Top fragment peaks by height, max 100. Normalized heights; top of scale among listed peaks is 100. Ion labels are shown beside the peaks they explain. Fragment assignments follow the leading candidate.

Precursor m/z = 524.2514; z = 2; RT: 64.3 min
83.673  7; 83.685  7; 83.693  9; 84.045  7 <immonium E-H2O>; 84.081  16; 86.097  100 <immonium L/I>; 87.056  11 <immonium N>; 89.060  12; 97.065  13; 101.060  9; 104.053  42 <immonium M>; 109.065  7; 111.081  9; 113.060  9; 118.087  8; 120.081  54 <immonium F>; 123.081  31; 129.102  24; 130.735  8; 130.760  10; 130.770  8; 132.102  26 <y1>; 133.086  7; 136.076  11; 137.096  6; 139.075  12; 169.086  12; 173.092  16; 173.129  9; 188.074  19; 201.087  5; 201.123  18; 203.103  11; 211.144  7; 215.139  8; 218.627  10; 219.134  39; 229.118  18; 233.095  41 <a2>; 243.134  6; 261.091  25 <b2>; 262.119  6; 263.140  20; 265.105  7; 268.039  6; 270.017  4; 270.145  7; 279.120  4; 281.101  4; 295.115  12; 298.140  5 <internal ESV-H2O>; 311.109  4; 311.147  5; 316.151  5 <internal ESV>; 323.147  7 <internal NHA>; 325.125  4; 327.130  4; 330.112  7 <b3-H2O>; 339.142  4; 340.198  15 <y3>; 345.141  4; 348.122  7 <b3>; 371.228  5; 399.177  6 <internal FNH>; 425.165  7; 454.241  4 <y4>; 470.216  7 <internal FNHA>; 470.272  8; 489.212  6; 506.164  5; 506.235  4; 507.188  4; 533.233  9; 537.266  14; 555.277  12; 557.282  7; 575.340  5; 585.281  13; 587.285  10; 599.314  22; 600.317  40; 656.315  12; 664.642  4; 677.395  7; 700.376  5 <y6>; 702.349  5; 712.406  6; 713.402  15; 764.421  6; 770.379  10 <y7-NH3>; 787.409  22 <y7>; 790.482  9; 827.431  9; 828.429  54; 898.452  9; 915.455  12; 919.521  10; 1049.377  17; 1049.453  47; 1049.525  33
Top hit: MESVFNHAI
Confidence: 98%
PTMs: none
Molecular formula: C46H70N12O14S
Calculated monoisotopic mass: 1046.4855 Da
Mass error: +2.6 ppm
Explained intensity: 31%
Backbone bonds with an ion: 5 of 8
Protein match: Cytoplasmic FMR1-interacting protein 1 (CYFIP1, Q7L576)
Species: Homo sapiens
Residues the ladder does not order: M1-E2, V4-F5, H7-A8

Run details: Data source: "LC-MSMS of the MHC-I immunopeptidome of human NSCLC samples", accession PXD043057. Derived from Homo sapiens. Recorded for this sample: material: lung tumor tissue; clinical group: non-small cell lung carcinoma; extract: MHC class I immunoprecipitation (W6/32), eluted peptides. Measurement was carried out with no protease digestion. Acquisition instrument: orbitrap.